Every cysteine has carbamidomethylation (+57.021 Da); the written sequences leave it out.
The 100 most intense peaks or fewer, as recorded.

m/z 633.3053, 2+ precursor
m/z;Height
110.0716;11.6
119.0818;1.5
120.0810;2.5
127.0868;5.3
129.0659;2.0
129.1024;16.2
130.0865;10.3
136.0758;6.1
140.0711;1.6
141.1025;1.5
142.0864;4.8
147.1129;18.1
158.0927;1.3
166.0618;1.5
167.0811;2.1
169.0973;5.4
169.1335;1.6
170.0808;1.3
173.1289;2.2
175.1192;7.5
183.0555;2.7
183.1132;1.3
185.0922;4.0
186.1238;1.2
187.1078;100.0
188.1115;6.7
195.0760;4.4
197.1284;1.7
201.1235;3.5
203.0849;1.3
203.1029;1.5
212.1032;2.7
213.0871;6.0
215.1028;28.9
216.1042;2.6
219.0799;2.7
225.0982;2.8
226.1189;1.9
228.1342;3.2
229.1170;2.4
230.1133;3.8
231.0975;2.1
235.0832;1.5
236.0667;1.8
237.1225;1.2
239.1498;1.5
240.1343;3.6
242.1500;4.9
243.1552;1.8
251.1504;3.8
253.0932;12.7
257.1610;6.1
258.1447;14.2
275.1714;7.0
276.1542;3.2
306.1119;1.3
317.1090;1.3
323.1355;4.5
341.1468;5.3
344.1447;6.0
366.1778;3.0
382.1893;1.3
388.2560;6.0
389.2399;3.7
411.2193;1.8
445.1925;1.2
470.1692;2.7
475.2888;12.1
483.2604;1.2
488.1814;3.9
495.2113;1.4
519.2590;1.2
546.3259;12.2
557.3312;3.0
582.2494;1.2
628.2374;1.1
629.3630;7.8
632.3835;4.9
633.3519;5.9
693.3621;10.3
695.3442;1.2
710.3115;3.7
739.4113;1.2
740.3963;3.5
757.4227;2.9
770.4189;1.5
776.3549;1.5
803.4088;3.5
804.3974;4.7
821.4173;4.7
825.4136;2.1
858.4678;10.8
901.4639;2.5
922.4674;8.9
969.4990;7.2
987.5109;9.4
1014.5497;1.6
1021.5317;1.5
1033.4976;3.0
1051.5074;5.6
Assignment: DVETQM[+15.9949]ASLQK (prob. 0.99)
Modified residues: oxidation on M6; Elemental formula: C51H88N14O21S; Precursor error: -0.7 ppm; Share of listed intensity explained: 66%; Cleavages seen: 9 of 10; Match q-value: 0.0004; Neutral mass: 1264.596 Da
Interpreted peaks:
129.1024,y1-H2O
130.0865,y1-NH3
147.1129,y1
173.1289,int(SL-CO)
183.1132,int(SL-H2O)
187.1078,a2
188.1115,a2 iso1
201.1235,int(SL)
203.1029,int(ET-CO)
212.1032,int(TQ-H2O)
213.0871,int(ET-H2O)
215.1028,b2
216.1042,b2 iso1
219.0799,int(M[+15.9949]A)
229.1170,int(VE)
230.1133,int(TQ)
231.0975,int(ET)
242.1500,int(LQ)
243.1552,int(LQ) iso1
257.1610,y2-H2O
258.1447,y2-NH3
275.1714,y2
306.1119,int(M[+15.9949]AS)
344.1447,b3
388.2560,y3
445.1925,b4
475.2888,y4
546.3259,y5
629.3630,y6-CH4SO
693.3621,y6
757.4227,y7-CH4SO
803.4088,y7-H2O
804.3974,y7-NH3
821.4173,y7
858.4678,y8-CH4SO
922.4674,y8
987.5109,y9-CH4SO
1033.4976,y9-H2O
1051.5074,y9

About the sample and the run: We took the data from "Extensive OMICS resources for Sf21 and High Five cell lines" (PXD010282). Species in the dataset: Spodoptera frugiperda and Trichoplusia ni. Conditions of this sample: strain: Sf21; material: cells; extract: tryptic peptides, high pH reversed-phase prefractionated; method: MaxQuant Andromeda peak list, HCD FTMS. The digesting enzyme was trypsin. Peaks come from MaxQuant's processed lists, in which most multiply charged fragments are given as 1+.